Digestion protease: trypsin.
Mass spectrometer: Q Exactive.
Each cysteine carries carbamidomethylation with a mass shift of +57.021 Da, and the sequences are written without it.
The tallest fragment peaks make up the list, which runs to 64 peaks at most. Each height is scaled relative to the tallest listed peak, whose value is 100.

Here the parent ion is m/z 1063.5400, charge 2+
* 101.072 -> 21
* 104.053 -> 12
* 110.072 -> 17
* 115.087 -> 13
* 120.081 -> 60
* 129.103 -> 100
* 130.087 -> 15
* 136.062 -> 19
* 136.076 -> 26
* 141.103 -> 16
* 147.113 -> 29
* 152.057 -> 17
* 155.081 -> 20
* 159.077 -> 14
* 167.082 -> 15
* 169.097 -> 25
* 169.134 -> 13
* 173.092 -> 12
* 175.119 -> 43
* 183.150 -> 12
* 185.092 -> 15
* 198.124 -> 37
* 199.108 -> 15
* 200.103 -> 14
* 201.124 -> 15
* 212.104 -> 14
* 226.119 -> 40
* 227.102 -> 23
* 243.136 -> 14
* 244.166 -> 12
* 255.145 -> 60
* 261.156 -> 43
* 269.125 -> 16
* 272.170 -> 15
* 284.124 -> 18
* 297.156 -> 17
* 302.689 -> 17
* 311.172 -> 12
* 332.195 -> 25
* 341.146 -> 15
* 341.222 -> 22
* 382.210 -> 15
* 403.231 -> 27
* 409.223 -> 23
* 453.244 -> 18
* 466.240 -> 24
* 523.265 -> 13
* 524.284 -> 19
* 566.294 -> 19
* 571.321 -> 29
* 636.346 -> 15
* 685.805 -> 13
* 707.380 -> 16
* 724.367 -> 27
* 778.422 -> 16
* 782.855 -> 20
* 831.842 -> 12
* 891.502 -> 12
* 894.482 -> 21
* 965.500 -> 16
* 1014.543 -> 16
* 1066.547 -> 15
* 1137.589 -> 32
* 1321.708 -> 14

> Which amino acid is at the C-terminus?
K, that is, lysine.

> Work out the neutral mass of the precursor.
2125.065 Da, obtained as 2 × (m/z − 1.00728).

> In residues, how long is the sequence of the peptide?
Number of residues: 23.

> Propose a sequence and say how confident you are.
S[+79.9663]KGPGGGLAAIATAGLGTYAANK - 0.99

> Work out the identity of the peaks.
y1-H2O = 129.103 | y1-NH3 = 130.087 | imm(Y) = 136.076 | y1 = 147.113 | b2-H3PO4 = 198.124 | GPG internal = 212.104 | b3-H3PO4 = 255.145 | y2 = 261.156 | GPGG internal = 269.125 | y3 = 332.195 | PGGGL internal = 382.210 | y4 = 403.231 | b5-H3PO4 = 409.223 | PGGGLA internal = 453.244 | b6-H3PO4 = 466.240 | b7-H3PO4 = 523.265 | y5 = 566.294 | b8-H3PO4 = 636.346 | b9-H3PO4 = 707.380 | y7 = 724.367 | b10-H3PO4 = 778.422 | b11-H3PO4 = 891.502 | y9 = 894.482 | y10 = 965.500 | precursor-H3PO4 2+ = 1014.543 | y11 = 1066.547 | y12 = 1137.589 | y14 = 1321.708

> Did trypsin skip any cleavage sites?
1, on the C-terminal side of K2.